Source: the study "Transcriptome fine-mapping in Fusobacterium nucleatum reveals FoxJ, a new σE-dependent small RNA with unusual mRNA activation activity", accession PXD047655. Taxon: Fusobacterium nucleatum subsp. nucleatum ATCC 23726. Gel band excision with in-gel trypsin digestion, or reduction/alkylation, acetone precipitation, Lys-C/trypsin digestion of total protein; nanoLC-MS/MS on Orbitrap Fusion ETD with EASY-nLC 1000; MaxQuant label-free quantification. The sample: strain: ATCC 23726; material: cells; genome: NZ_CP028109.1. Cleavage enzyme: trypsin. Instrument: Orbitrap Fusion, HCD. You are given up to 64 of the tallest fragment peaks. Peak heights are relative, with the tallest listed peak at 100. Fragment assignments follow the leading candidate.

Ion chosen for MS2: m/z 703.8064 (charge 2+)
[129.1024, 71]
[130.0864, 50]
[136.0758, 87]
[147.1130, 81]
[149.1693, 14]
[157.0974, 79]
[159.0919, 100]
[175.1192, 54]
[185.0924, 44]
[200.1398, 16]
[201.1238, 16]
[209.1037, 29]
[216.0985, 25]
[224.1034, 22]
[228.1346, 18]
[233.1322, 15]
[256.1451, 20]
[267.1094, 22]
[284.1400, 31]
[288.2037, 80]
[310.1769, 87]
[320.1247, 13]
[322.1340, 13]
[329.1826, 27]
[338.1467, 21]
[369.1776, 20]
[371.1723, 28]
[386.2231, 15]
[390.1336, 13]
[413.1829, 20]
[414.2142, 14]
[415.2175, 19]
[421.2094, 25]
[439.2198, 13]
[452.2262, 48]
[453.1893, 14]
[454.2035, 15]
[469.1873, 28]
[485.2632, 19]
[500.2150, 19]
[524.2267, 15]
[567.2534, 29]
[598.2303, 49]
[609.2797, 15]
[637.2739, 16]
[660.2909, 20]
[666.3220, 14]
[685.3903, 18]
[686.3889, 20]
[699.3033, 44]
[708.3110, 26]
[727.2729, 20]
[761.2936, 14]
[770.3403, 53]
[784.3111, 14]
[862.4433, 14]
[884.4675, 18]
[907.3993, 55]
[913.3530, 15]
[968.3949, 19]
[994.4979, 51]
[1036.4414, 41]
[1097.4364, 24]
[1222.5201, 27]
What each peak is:
147.1130: y1
310.1769: y2
439.2198: y3
699.3033: y5
770.3403: y6
907.3993: y7
454.2035: y7++
1036.4414: y8
1222.5201: y9
660.2909: y10++
185.0924: b2
371.1723: b3
500.2150: b4
637.2739: b5
708.3110: b6
968.3949: b8
1097.4364: b9
129.1024: y1-H2O
130.0864: y1-NH3
421.2094: y3-H2O
157.0974: a2
609.2797: a5
209.1037: int(HA)
256.1451: int(PW-CO)
267.1094: int(EH)
284.1400: int(PW)
338.1467: int(EHA)
390.1336: int(MEE)
413.1829: int(PWE)
453.1893: int(WEH)
469.1873: int(EHAM)
524.2267: int(WEHA)
136.0758: imm. Y
159.0919: imm. W
Proposed peptide: SPWEHAMEEYK
Probability correct: 99%
Calculated monoisotopic mass: 1405.5973 Da | Error: +0.7 ppm | From protein: 4-hydroxy-3-methylbut-2-enyl diphosphate reductase (ispH, Q8RI52)